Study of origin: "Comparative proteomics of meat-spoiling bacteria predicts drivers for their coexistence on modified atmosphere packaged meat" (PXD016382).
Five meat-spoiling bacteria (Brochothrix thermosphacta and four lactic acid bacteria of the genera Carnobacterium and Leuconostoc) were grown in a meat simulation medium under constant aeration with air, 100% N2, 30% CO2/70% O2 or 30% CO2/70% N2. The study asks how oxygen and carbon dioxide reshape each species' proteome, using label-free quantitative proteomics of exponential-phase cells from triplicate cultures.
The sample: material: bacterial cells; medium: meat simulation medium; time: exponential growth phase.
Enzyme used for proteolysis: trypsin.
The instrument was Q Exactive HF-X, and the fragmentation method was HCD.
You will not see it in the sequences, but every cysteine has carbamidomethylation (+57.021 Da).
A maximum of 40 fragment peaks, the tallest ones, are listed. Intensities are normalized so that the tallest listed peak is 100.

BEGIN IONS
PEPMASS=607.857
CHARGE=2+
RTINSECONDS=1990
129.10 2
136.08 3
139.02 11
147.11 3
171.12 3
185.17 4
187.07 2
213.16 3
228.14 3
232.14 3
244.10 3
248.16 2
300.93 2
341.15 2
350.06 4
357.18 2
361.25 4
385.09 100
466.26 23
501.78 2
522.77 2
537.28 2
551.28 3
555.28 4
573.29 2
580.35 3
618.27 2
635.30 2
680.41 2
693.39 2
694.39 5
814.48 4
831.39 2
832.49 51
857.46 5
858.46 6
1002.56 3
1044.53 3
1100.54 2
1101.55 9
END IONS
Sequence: LVANHGVLYTK (very likely)
Explained intensity: 15%
Cleavages seen: 4 of 10
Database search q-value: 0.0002
Neutral mass: 1213.699 Da
Fragment matches: 147.11: y1 | 248.16: y2 | 466.26: y8^2+ | 1002.56: y9 | 501.78: y9^2+ | 213.16: b2 | 129.10: y1-H2O | 185.17: a2 | 136.08: immonium Y